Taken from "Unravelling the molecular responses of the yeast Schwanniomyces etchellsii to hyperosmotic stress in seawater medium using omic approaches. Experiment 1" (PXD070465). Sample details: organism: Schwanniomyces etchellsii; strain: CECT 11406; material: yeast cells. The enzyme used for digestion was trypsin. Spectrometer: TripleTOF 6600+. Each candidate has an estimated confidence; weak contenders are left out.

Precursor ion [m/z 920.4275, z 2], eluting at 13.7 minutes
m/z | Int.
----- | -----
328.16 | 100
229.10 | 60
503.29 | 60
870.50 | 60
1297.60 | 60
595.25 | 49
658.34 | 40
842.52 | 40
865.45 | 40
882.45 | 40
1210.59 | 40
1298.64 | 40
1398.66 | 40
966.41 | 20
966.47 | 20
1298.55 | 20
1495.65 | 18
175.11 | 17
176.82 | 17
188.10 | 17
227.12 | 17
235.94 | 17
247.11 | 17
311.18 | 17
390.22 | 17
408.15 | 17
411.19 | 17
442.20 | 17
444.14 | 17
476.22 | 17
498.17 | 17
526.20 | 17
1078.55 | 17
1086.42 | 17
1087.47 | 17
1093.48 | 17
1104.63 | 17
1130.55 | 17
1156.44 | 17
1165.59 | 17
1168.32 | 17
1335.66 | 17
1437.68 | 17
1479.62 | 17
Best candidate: NNVNTSDETQAYASAVR, 90%
Modifications: none
Formula: C74H118N24O31
Calculated monoisotopic mass: 1838.8395 Da
Mass error: +0.5 ppm
Backbone bonds with an ion: 7 of 16
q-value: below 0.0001
Residues the ladder does not order: N1-V3, D7-T9, Q10-Y12, A13-S14, A15-R17
Fragment matches: y5 (503.29), y8 (865.45), y11 (1210.59), y12 (1297.60), y13 (1398.66), b3 (328.16), b4 (442.20), b14 (1495.65), b10-NH3 (1086.42)